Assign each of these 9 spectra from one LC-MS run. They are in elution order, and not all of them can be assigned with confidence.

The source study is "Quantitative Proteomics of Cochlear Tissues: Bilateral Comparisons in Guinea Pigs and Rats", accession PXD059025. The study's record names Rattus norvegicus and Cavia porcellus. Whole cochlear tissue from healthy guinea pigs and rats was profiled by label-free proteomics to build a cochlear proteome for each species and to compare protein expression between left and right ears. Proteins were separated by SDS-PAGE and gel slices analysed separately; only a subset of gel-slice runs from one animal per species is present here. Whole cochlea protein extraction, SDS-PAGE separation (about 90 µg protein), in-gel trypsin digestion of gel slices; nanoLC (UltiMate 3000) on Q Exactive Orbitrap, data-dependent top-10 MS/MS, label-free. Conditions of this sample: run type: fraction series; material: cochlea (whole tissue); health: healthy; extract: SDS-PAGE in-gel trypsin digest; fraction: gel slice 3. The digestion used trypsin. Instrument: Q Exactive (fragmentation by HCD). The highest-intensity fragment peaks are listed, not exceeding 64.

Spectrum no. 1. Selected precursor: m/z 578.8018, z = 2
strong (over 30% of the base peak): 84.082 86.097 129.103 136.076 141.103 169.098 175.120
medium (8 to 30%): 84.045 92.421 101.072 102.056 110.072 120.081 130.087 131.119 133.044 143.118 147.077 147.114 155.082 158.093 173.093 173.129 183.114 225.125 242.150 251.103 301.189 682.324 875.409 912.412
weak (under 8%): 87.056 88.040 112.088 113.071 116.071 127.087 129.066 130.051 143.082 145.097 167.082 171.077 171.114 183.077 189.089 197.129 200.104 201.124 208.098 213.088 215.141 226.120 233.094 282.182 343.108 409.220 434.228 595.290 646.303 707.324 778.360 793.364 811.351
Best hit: PALPAGSEDTAK (99%)
Annotated peaks:
| m/z | ion |
|---|---|
| 86.097 | L/I immonium |
| 169.098 | b2 |
| 129.103 | y1-18 |
| 141.103 | a2 |
| 84.082 | K-17 immonium |
| 84.045 | E-18 immonium |
| 147.114 | y1 |
| 130.087 | y1-17 |
| 102.056 | E immonium |
| 875.409 | y9 |
| 301.189 | y3-18 |
| 226.120 | internal PAG |
| 201.124 | y2-17 |
| 282.182 | b3 |
| 88.040 | D immonium |
| 434.228 | y4 |
| 778.360 | y8 |
| 707.324 | y7 |

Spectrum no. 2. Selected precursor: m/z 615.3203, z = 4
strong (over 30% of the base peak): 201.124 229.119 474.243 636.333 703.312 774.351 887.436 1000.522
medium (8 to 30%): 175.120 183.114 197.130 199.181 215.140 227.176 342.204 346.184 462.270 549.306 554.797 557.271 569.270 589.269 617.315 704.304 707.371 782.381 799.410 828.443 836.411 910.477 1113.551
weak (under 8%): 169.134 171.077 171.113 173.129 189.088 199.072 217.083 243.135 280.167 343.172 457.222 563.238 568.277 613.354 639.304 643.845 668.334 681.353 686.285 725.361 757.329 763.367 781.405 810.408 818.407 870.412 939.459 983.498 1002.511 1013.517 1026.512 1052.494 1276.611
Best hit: ADRPEVGGKPTPVTSEEASSSSIR picked at isotope +1 (99%)
Annotated peaks:
| m/z | ion |
|---|---|
| 636.333 | y6 |
| 707.371 | y7 |
| 175.120 | y1 |
| 549.306 | y5 |
| 836.411 | y8 |
| 554.797 | b11^2 |
| 462.270 | y4 |
| 910.477 | b9 |
| 782.381 | b8 |
| 569.270 | b5 |
| 668.334 | b6 |
| 643.845 | b13-18^2 |
| 343.172 | b3 |
| 818.407 | y8-18 |
| 725.361 | b7 |
| 1052.494 | y10 |

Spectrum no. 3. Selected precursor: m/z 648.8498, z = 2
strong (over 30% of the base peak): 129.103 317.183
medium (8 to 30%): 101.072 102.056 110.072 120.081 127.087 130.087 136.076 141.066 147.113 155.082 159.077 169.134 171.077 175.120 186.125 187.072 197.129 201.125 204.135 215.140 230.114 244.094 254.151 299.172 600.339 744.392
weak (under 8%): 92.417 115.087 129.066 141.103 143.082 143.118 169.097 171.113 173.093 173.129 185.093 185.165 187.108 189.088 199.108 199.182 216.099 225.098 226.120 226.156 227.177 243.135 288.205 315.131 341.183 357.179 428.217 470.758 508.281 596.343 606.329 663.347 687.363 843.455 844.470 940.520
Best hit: GEIGPVGSP[Oxidation]GIP[Oxidation]GK (70%)
Annotated peaks:
| m/z | ion |
|---|---|
| 317.183 | y3 |
| 129.103 | y1-18 |
| 147.113 | y1 |
| 204.135 | y2 |
| 187.072 | b2 |
| 744.392 | y8 |
| 159.077 | a2 |
| 600.339 | y6 |
| 130.087 | y1-17 |
| 299.172 | y3-18 |
| 254.151 | internal GPV |
| 102.056 | E immonium |
| 186.125 | y2-18 |
| 940.520 | y10 |
| 187.108 | y2-17 |
| 470.758 | y10^2 |
| 843.455 | y9 |
| 341.183 | internal PVGS |
| 357.179 | b4 |
| 315.131 | internal GSP[Oxidation]G |
| 687.363 | y7 |

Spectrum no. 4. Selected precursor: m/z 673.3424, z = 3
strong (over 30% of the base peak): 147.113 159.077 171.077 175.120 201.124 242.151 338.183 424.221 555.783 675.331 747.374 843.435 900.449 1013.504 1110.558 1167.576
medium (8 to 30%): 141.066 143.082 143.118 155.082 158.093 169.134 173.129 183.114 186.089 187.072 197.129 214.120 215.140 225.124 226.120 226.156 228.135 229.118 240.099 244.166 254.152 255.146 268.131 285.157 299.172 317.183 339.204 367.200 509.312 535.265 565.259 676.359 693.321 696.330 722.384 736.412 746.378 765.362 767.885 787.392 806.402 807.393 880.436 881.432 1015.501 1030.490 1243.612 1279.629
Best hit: GEP[Oxidation]GPVGIQGPP[Oxidation]GPAGEEGKR (35%)
Annotated peaks:
| m/z | ion |
|---|---|
| 1013.504 | y10 |
| 175.120 | y1 |
| 555.783 | y11^2 |
| 843.435 | y8 |
| 900.449 | y9 |
| 159.077 | a2 |
| 424.221 | internal P[Oxidation]GPVG |
| 1167.576 | y12 |
| 1110.558 | y11 |
| 746.378 | y7 |
| 367.200 | internal P[Oxidation]GPV |
| 158.093 | y1-17 |
| 254.152 | internal GPV |
| 187.072 | b2 |
| 226.120 | internal GPA |
| 268.131 | internal P[Oxidation]GP |
| 299.172 | internal GIQ |

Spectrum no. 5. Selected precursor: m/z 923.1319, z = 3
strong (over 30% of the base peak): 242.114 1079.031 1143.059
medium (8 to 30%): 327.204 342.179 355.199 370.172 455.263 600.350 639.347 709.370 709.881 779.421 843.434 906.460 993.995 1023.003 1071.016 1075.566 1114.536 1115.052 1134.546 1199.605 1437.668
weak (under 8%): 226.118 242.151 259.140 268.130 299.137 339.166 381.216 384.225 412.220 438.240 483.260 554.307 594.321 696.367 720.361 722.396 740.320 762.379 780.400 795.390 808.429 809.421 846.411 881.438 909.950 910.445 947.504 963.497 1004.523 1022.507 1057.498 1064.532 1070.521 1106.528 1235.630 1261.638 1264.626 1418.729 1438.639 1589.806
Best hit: GAP[Oxidation]GAIGAP[Oxidation]GPAGATGDRGEAGPAGPAGPAGPR (70%)
Annotated peaks:
| m/z | ion |
|---|---|
| 1079.031 | y25^2 |
| 1143.059 | y27^2 |
| 242.114 | b3 |
| 709.370 | y16^2 |
| 370.172 | b5 |
| 1199.605 | y28^2 |
| 1071.016 | y25-17^2 13C |
| 1114.536 | y26^2 |
| 455.263 | a6 |
| 342.179 | a5 |
| 1023.003 | y24^2 13C |
| 993.995 | y23^2 |
| 1075.566 | y13 |
| 1134.546 | y27-17^2 |
| 355.199 | internal P[Oxidation]GAI |
| 779.421 | y9 |
| 268.130 | internal P[Oxidation]GP |
| 483.260 | b6 |
| 412.220 | internal P[Oxidation]GAIG |
| 299.137 | b4 |
| 1070.521 | y25-17^2 |
| 1261.638 | y15 |
| 947.504 | y11 |
| 1022.507 | y24^2 |
| 881.438 | y20^2 |
| 1004.523 | y12 |
| 910.445 | y21^2 13C |
| 554.307 | y6 |
| 722.396 | y8 |
| 226.118 | internal GPA |
| 339.166 | internal AP[Oxidation]GP |
| 909.950 | y21^2 |
| 242.151 | internal GAI |
| 795.390 | y18^2 |

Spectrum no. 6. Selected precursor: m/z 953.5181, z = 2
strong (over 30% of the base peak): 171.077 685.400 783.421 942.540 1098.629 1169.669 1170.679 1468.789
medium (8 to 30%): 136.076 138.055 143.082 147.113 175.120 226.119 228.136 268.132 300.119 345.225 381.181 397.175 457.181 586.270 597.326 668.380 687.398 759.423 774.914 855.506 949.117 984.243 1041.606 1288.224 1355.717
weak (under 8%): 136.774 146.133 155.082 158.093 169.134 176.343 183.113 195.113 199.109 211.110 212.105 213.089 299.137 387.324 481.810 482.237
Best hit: GLP[Oxidation]GPP[Oxidation]GEAGVSGLP[Oxidation]GGIGLR (70%)
Annotated peaks:
| m/z | ion |
|---|---|
| 783.421 | y17^2 |
| 685.400 | y7 |
| 942.540 | y10 |
| 1468.789 | y16 |
| 1098.629 | y12 |
| 1170.679 | y13 13C |
| 171.077 | internal P[Oxidation]G |
| 1169.669 | y13 |
| 855.506 | y9 |
| 175.120 | y1 |
| 397.175 | internal PP[Oxidation]GE |
| 1355.717 | y15 |
| 143.082 | internal P[Oxidation]G-28 |
| 774.914 | y17-17^2 |
| 668.380 | y7-17 |
| 1041.606 | y11 |
| 268.132 | internal P[Oxidation]GP |
| 300.119 | internal P[Oxidation]GE |
| 345.225 | y3 |
| 228.136 | internal AGV |
| 211.110 | internal PP[Oxidation] |
| 155.082 | internal GP |
| 158.093 | y1-17 |
| 183.113 | internal PP[Oxidation]-28 |

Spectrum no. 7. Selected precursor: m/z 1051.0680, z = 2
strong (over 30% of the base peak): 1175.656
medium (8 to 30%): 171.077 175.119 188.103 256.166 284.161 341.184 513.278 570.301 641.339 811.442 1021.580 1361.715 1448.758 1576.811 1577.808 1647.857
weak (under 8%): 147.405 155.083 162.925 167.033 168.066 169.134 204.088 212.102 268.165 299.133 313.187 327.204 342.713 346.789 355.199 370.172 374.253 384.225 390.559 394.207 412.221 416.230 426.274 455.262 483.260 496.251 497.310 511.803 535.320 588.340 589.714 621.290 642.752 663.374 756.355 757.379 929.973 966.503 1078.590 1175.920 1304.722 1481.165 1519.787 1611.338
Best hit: GLP[Oxidation]GIAGASGEPGPLGLAGPP[Oxidation]GAR (70%)
Annotated peaks:
| m/z | ion |
|---|---|
| 1175.656 | y13 |
| 171.077 | internal P[Oxidation]G |
| 570.301 | y6 |
| 1448.758 | y16 |
| 1577.808 | y18 13C |
| 256.166 | a3 |
| 284.161 | b3 |
| 1647.857 | y19 |
| 1576.811 | y18 |
| 513.278 | y5 |
| 1361.715 | y15 |
| 811.442 | y9 |
| 641.339 | y7 |
| 175.119 | y1 |
| 1021.580 | y11 |
| 341.184 | b4 |
| 355.199 | internal P[Oxidation]GIA |
| 1519.787 | y17 |
| 412.221 | internal P[Oxidation]GIAG |
| 1078.590 | y12 |
| 313.187 | a4 |
| 496.251 | y5-17 |
| 588.340 | y13^2 |
| 483.260 | internal P[Oxidation]GIAGA |
| 416.230 | y4 |
| 268.165 | internal GPL |
| 155.083 | internal PG |

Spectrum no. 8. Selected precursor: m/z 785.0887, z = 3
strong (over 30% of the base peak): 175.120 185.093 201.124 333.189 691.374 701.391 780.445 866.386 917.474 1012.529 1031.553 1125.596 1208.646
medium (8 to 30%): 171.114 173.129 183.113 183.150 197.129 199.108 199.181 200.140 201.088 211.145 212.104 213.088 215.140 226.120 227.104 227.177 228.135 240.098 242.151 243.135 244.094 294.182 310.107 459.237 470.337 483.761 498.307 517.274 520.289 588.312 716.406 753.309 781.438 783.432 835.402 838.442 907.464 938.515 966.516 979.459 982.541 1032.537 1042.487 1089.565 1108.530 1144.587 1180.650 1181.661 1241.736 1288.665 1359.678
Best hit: ILRDPANWLEINPESGAITSR picked at isotope +1 (90%)
Annotated peaks:
| m/z | ion |
|---|---|
| 917.474 | y9 |
| 175.120 | y1 |
| 780.445 | b7 |
| 1208.646 | b10 |
| 691.374 | y7 |
| 966.516 | b8 |
| 227.177 | b2 |
| 1089.565 | b20^2 |
| 199.181 | a2 |
| 1181.661 | a10 13C |
| 459.237 | y9^2 |
| 483.761 | b8^2 |
| 1144.587 | y11 |
| 242.151 | internal GAI |
| 1180.650 | a10 |
| 498.307 | b4 |
| 835.402 | y15-17^2 |

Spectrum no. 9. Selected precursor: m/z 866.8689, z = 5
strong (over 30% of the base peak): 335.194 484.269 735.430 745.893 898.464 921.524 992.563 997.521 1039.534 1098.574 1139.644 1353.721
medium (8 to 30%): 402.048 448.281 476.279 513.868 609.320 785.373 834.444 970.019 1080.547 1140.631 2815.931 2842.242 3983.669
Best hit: FLNHC[Carbamidomethyl]LLVTLAAHLGADFTPSIHASLDKFFASVSTVLTSK picked at isotope +1 (90%)
Annotated peaks:
| m/z | ion |
|---|---|
| 735.430 | y7 |
| 921.524 | y9 |
| 992.563 | y10 |
| 997.521 | b8 |
| 1139.644 | y11 |
| 1353.721 | b12 |
| 745.893 | b13^2 |
| 898.464 | b7 |
| 1039.534 | b19-17^2 |
| 335.194 | y3 |
| 1098.574 | b9 |
| 1080.547 | b9-18 |
| 785.373 | b6 |
| 448.281 | y4 |